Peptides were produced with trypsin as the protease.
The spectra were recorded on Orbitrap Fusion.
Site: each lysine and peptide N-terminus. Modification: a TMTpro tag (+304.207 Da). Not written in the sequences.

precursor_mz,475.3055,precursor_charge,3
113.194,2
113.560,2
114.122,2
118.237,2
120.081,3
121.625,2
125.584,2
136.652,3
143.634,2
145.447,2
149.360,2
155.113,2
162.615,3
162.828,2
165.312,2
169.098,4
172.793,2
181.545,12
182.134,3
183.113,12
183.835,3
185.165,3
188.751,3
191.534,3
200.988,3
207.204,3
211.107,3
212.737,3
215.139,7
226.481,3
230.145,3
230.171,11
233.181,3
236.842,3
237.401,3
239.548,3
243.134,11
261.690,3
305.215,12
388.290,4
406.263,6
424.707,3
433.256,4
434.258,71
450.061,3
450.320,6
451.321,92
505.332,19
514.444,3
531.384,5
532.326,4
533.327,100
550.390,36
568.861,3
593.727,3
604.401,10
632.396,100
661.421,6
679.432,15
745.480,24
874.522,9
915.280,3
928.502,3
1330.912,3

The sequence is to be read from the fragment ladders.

A neutral mass of 1422.895 Da follows from the precursor at m/z 475.3055 with charge 3+.

y ladder (C-terminus first), start = water + proton (19.018):
y1 451.321: +432.303 = K(+304.21)
y2 550.390: +99.069 = V
y3 679.432: +129.042 = E
Difference between MH+ and the last y ion: 744.47 = a gap, left open

The b ions, taken from the N-terminus, build up from a proton (1.007):
b1 434.258: +433.251 = E with the terminal +304.21
b2 533.327: +99.069 = V
b3 632.396: +99.069 = V
b4 745.480: +113.084 = L/I
b5 874.522: +129.042 = E
Delta mass, final b ion to full peptide (MH+ minus water): 531.37 = a gap (could be K(+304.21) + V, in either order)

Matched to EVVLEVK, 1422.894 Da calc. The masses do not tell L from I, so that choice is not read from the ladders.

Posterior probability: 99%
Assignments: 632.396 b3 | 533.327 b2 | 451.321 y1 | 434.258 b1 | 550.390 y2 | 745.480 b4 | 505.332 a2 | 679.432 y3 | 305.215 tag ion | 243.134 int LE | 604.401 a3 | 874.522 b5 | 215.139 int LE-CO | 661.421 y3-H2O | 406.263 a1